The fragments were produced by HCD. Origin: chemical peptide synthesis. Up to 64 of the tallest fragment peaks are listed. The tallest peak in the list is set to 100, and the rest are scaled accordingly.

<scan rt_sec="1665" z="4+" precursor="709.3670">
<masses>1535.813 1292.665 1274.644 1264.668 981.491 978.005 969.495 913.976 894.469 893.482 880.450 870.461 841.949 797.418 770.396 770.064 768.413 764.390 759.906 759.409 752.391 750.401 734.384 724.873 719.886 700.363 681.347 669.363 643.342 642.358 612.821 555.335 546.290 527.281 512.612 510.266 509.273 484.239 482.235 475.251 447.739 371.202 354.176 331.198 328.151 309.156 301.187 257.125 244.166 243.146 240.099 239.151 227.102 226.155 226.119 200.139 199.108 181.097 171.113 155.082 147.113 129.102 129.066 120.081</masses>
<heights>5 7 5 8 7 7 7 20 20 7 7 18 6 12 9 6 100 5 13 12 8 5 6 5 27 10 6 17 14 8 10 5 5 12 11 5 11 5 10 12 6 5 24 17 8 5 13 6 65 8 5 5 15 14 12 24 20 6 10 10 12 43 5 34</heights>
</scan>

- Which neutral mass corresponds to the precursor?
  Computed: 2833.439 Da. Method: (m/z − 1.00728) × 4.

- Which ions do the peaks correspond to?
  120.081 imm. F
129.066 GA internal
129.102 y1-H2O
147.113 y1
155.082 PG internal
171.113 TP-CO internal
181.097 TP-H2O internal
199.108 TP internal
200.139 b2
226.119 PGA internal
226.155 y2-H2O
227.102 PE internal
244.166 y2
257.125 QQ internal
301.187 b3
328.151 TPE internal
331.198 y3
354.176 PGAQ internal
447.739 y10 2+
475.251 y5
482.235 PGAQQ internal
509.273 b5-H2O
512.612 y16 3+
527.281 b5
546.290 y6
612.821 y13 2+
642.358 PTLSRS internal
643.342 y7
669.363 y14 2+
700.363 y8
719.886 y15 2+
734.384 b8-H2O
752.391 b8
759.409 y16-H2O 2+
759.906 y16-NH3 2+
768.413 y16 2+
770.064 y24 3+
770.396 y24 3+ isotope
797.418 y9
841.949 y17 2+
870.461 y18 2+
880.450 b9
894.469 y10
913.976 y19 2+
969.495 y20-NH3 2+
978.005 y20 2+
981.491 y11
1535.813 y16

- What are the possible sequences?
  AKTPEPGAQQSGFPTLSRSPPGPAGSSPK 99%

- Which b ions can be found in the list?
  b2, b3, b5, b8 and b9.

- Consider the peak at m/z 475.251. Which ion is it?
  It is y5 at m/z 475.251: the last 5 residues (GSSPK), charge 1+.

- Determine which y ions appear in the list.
  y1, y2, y3, y5, y6, y7, y8, y9, y10, y11, y13, y14, y15, y16, y17, y18, y19, y20 and y24.

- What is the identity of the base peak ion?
  m/z 768.413 is assigned as y16 2+, that is, the last 16 residues (PTLSRSPPGPAGSSPK), charge 2+.